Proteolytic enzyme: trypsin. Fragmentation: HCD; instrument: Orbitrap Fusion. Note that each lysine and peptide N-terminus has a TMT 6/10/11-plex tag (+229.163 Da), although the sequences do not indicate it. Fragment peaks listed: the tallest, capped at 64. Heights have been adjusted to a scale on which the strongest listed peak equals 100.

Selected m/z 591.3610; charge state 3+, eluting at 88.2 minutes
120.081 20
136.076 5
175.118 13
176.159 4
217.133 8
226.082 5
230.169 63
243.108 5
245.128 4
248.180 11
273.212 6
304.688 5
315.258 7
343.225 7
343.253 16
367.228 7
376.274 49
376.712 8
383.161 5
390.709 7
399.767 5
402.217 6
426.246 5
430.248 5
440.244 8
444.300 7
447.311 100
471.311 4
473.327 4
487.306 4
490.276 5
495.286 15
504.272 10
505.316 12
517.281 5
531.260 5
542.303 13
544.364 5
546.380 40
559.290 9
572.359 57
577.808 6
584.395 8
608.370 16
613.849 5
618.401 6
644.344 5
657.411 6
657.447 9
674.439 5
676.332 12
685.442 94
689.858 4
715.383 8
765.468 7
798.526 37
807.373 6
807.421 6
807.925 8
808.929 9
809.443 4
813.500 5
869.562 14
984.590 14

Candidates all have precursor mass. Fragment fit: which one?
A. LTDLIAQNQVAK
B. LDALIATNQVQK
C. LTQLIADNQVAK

C: LTQLIADNQVAK. How many b and y ions match? 7 for A, 2 for B and 11 for C.

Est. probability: 0.99
Annotated peaks:
y1	376.27
y2	447.31
y3	546.38
y4	674.44
b1	343.25
b2	444.30
b3	572.36
b4	685.44
b5	798.53
b6	869.56
b7	984.59
y4-NH3	657.41
a1	315.26
a3	544.36
a4	657.45
NQ internal	243.11
cleaved tag	230.17